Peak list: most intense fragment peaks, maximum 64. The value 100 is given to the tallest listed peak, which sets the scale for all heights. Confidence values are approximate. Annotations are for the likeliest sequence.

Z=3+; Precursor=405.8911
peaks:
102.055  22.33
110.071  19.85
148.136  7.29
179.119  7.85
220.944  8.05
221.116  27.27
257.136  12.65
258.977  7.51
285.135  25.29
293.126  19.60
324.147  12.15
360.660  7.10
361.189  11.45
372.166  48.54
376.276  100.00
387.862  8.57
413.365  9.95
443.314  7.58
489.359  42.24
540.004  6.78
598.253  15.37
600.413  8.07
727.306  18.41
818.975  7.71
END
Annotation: {"y1": 376.276, "b3": 372.166, "y2": 489.359, "b2": 285.135, "immonium E": 102.055, "immonium H": 110.071, "b6": 727.306, "b5": 598.253, "a2": 257.136}
Sequences that fit:
1. HFSPEELK[+229.1629] - 0.99
Molecular formula: C53[13C]4H87N12[15N]O16
Precursor error: +1.3 ppm
Matched intensity: 66%
Cleavages seen: 5 of 7
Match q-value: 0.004
Species: Mus musculus

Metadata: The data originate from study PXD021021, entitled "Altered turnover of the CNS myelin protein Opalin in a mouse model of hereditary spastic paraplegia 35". Sample origin: Mus musculus. Conditions of this sample: material: brain myelin; mixed conditions: wild type and FA2H knockout at 6, 13 and 17 months. The sample was digested using trypsin. The instrument was LTQ Orbitrap Velos. Note that fragments of known charge are reported as if singly charged.